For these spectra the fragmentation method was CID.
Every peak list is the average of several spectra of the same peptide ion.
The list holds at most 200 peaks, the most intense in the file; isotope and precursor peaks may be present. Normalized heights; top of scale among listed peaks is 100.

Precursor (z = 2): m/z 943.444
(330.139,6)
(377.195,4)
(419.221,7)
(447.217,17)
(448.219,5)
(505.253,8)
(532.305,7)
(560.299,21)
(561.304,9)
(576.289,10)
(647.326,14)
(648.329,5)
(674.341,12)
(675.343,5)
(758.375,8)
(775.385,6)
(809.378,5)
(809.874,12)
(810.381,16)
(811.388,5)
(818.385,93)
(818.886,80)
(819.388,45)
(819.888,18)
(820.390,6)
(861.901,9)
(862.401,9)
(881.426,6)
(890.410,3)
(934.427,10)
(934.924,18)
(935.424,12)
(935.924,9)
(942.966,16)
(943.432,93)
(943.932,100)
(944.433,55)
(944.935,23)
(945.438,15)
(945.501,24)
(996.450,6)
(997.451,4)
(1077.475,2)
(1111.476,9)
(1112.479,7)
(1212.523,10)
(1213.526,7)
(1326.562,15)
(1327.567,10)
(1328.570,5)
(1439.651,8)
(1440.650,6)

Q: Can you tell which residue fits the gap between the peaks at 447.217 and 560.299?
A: The two peaks differ by 113.082; this matches leucine or isoleucine (L/I), residue mass 113.084.

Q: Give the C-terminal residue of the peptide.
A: Lysine, written K.

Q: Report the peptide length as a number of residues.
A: Length: 17 residues.

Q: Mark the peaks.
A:
- 330.139: b3-H2O
- 377.195: y3
- 419.221: a4
- 447.217: b4
- 448.219: b4 isotope
- 505.253: y4
- 532.305: a5
- 560.299: b5
- 561.304: b5 isotope
- 576.289: y5
- 647.326: y6
- 648.329: y6 isotope
- 674.341: b6
- 675.343: b6 isotope
- 775.385: b7
- 809.378: y15-H2O++
- 809.874: y15-NH3++
- 810.381: y7
- 811.388: y7 isotope
- 818.385: y15++
- 818.886: y15++ isotope
- 819.388: y15++ 2nd isotope
- 819.888: y15++ 3rd isotope
- 861.901: y16++
- 862.401: y16++ isotope
- 881.426: y8
- 890.410: b8
- 934.427: prec-H2O++
- 934.924: prec-NH3++
- 935.424: prec-NH3++ isotope
- 935.924: prec-NH3++ 2nd isotope
- 943.432: prec++
- 943.932: prec++ isotope
- 944.433: prec++ 2nd isotope
- 944.935: prec++ 3rd isotope
- 996.450: y9
- 997.451: y9 isotope
- 1111.476: y10
- 1112.479: y10 isotope
- 1212.523: y11
- 1213.526: y11 isotope
- 1326.562: y12
- 1327.567: y12 isotope
- 1328.570: y12 2nd isotope
- 1439.651: y13
- 1440.650: y13 isotope

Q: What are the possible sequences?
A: YSPVLNTDDAYAAQETK
Estimated probability: 0.99

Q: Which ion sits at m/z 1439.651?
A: The signal at m/z 1439.651 is annotated y13: the last 13 residues (LNTDDAYAAQETK), charge 1+.

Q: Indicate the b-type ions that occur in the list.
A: b4, b5, b6, b7 and b8.